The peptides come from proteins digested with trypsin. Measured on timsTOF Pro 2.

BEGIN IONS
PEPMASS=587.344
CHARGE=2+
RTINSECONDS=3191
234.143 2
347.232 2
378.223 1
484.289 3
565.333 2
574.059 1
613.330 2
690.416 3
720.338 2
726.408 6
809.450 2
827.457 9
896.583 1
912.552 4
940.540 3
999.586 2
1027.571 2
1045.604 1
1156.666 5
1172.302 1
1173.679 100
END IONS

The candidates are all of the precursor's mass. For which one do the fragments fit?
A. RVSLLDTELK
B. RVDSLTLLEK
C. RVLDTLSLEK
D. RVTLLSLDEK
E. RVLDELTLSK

RVLDELTLSK, option E. A count of matched b and y ions gives 1 for A, 1 for B, 3 for C, 1 for D and 8 for E.

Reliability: 99%
Assignments:
y(2) 234.143
y(3) 347.232
b(4) 484.289
b(5) 613.330
b(6) 726.408
b(7)-H2O 809.450
b(7) 827.457
a(8) 912.552
b(8) 940.540
b(9) 1027.571
p 1173.679